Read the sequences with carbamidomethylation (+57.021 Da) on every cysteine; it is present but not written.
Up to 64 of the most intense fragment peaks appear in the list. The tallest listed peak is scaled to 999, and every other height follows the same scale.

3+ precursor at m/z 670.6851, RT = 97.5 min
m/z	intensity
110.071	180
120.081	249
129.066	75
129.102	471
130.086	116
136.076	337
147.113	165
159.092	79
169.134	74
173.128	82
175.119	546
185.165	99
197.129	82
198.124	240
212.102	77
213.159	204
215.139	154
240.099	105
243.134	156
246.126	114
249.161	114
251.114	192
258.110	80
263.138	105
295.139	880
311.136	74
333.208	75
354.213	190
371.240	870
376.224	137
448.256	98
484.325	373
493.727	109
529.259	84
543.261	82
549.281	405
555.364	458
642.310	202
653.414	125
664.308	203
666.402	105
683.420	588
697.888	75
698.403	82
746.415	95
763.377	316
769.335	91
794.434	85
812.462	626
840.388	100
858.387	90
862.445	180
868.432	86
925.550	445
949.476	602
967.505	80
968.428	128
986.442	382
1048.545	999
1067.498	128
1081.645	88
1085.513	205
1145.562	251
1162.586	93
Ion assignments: 175.119 (y1), 371.240 (y3), 484.325 (y4), 555.364 (y5), 683.420 (y6), 812.462 (y7), 925.550 (y8), 1081.645 (y10), 858.387 (b8), 986.442 (b10), 493.727 (b10^2), 1085.513 (b11), 543.261 (b11^2), 354.213 (y3-NH3), 666.402 (y6-NH3), 769.335 (b7-H2O), 968.428 (b10-H2O), 1067.498 (b11-H2O)
Proposed sequence: EEAKEEAAAGVLEQAIPVR
Assignment confidence: very high
Mods: none | Formula: C86H144N24O31 | Matched intensity: 38% | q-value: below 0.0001 | Protein match: Exosome complex component 10 (Exosc10, P56960) | Protein's organism: Mus musculus | Observed mass: 2009.033 Da | Residues whose order the peaks leave open: E1-A8, P17-V18

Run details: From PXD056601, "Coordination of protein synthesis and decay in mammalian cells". Source species: Mus musculus. Protease: trypsin. Which instrument and fragmentation? Orbitrap Exploris 480 and HCD.